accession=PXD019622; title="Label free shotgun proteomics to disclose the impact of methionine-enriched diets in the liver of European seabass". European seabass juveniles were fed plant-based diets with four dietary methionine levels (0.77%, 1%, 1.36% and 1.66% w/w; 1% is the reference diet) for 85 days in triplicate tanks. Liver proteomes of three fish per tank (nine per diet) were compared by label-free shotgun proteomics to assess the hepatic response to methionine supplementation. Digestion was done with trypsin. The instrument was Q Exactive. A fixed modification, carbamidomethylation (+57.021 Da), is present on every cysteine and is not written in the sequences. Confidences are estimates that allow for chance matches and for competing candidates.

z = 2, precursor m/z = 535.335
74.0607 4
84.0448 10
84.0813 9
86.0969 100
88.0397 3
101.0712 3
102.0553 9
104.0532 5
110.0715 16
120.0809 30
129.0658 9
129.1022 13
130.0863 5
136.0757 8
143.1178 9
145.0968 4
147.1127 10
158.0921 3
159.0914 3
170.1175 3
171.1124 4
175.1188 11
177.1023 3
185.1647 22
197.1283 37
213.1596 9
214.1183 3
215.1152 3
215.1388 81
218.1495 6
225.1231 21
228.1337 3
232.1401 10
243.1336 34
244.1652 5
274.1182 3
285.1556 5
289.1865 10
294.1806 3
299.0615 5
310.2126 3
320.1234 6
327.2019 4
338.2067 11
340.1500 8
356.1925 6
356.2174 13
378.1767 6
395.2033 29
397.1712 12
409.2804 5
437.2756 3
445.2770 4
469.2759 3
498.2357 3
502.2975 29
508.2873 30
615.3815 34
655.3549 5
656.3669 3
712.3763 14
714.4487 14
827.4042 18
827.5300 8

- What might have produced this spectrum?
  ELLVIGGVAAK
ID confidence: confident

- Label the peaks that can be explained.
  84.0448 (immonium E-H2O) | 84.0813 (immonium K-NH3) | 86.0969 (immonium L/I) | 102.0553 (a1) | 129.1022 (y1-H2O) | 130.0863 (y1-NH3) | 143.1178 (int. IG-CO) | 147.1127 (y1) | 171.1124 (int. IG) | 185.1647 (int. LV-CO) | 213.1596 (int. LV) | 214.1183 (int. GGV) | 215.1388 (a2) | 218.1495 (y2) | 225.1231 (b2-H2O) | 228.1337 (int. IGG) | 243.1336 (b2) | 285.1556 (int. GGVA) | 289.1865 (y3) | 327.2019 (int. VIGG) | 338.2067 (b3-H2O) | 356.2174 (b3) | 437.2756 (b4-H2O) | 445.2770 (y5) | 502.2975 (y6) | 615.3815 (y7) | 714.4487 (y8) | 827.5300 (y9)

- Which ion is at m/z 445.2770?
  Peak m/z 445.2770 -> y5: the last 5 residues (GVAAK), charge 1+.